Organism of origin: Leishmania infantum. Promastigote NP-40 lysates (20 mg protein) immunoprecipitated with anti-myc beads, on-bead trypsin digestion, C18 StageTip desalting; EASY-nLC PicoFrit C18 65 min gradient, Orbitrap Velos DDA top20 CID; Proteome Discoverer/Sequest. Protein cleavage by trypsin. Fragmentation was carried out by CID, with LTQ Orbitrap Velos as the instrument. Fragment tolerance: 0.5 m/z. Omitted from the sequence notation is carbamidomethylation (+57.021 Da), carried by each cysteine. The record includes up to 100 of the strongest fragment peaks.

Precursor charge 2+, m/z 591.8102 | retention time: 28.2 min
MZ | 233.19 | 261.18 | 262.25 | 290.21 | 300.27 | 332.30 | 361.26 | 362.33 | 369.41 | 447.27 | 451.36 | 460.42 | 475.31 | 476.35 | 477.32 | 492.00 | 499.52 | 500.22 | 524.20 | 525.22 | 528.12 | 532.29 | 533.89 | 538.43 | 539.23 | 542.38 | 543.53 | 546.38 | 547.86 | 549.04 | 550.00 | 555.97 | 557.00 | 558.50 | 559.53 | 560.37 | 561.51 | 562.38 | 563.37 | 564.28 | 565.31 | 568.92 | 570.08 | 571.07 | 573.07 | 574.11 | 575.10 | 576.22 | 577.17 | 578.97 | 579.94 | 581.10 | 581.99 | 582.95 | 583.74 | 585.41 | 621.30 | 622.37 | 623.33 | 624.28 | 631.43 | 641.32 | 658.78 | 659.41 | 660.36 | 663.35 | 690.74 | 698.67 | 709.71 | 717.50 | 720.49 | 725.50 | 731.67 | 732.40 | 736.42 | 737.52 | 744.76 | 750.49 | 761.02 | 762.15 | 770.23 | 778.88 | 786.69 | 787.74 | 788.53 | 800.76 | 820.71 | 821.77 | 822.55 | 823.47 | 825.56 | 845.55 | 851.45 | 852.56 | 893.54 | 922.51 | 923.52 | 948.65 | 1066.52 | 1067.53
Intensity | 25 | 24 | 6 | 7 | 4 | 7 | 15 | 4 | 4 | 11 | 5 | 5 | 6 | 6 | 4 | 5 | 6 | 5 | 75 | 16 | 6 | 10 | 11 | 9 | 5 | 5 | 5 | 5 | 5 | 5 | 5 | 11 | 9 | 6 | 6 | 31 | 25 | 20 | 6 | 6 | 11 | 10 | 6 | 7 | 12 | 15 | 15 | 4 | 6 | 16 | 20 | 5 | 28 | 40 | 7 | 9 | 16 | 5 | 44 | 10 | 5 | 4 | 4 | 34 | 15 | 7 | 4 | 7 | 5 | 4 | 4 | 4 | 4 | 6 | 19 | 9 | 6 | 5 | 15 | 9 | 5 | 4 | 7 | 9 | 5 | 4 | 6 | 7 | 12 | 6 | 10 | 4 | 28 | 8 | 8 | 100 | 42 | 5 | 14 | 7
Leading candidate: FLADLVYADR (near certain)
Formula: C55H83N13O16 | Monoisotopic mass: 1181.6081 Da | Mass error: -1.9 ppm | Explained intensity: 52% | Cleavages seen: 7 of 9 | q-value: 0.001 | Species: Leishmania infantum | Observed mass: 1181.606 Da
Annotation: 290.21 (y2) | 361.26 (y3) | 524.20 (y4) | 623.33 (y5) | 736.42 (y6) | 851.45 (y7) | 922.51 (y8) | 261.18 (b2) | 332.30 (b3) | 447.27 (b4) | 560.37 (b5) | 659.41 (b6) | 822.55 (b7) | 893.54 (b8) | 542.38 (b5-H2O) | 641.32 (b6-H2O) | 233.19 (a2) | 532.29 (a5) | 631.43 (a6) | 582.95 (parent-H2O++) | 362.33 (y3 isotope) | 525.22 (y4 isotope) | 624.28 (y5 isotope) | 660.36 (b6 isotope) | 737.52 (y6 isotope) | 823.47 (b7 isotope) | 852.56 (y7 isotope) | 923.52 (y8 isotope)